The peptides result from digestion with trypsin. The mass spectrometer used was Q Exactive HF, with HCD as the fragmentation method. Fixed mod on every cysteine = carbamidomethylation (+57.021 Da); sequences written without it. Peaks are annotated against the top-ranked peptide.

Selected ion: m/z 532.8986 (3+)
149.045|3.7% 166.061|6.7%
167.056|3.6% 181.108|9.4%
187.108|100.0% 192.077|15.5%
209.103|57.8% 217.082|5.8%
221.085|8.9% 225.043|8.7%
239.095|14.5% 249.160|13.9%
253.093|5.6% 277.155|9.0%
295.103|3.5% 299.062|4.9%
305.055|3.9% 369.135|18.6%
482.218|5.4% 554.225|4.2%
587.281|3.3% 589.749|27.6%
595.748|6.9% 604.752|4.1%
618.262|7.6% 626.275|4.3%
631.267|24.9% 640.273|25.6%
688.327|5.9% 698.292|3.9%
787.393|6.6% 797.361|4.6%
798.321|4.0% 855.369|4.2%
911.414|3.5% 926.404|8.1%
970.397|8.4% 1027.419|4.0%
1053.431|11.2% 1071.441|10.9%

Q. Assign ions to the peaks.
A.
181.108,a2+
187.108,y2+
209.103,b2+
217.082,internal-SE
253.093,internal-HD
369.135,b3+
482.218,b4+
589.749,b10++
631.267,b11-H2O++
640.273,b11++
698.292,b6+
797.361,b7+
926.404,b8+

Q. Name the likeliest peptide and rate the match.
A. AHCLSEVEHDTMPA
Chance of being right: 0.99

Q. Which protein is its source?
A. Albumin (Alb, P07724), residues 311 to 324.

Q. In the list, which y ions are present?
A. y2.

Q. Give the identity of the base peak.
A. m/z 187.108 corresponds to y2+, i.e. the last 2 residues (PA), charge 1+.